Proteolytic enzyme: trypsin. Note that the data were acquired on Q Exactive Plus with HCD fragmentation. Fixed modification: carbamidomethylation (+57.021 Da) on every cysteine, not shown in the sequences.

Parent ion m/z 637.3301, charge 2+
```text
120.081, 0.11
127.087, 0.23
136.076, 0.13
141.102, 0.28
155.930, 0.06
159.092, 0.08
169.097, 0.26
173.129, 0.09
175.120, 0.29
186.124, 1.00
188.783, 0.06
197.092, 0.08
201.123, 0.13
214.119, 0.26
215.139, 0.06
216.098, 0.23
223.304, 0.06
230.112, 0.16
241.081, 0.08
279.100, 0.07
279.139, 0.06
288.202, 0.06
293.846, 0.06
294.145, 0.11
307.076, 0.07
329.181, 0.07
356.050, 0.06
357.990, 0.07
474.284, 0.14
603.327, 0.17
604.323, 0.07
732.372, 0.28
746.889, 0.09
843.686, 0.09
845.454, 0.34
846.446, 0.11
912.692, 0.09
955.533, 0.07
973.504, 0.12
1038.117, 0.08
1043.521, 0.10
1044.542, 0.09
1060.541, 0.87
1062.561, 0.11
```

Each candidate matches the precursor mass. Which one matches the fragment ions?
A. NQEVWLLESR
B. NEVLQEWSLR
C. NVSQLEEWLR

NVSQLEEWLR (C).

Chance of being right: 0.99
Marked peaks:
imm. W: 159.092
y1: 175.120
a2: 186.124
b2-NH3: 197.092
b2: 214.119
internal-SQ: 216.098
y2: 288.202
internal-SQL: 329.181
y3: 474.284
y4: 603.327
y5: 732.372
y6: 845.454
y7: 973.504
y8-NH3: 1043.521
y8: 1060.541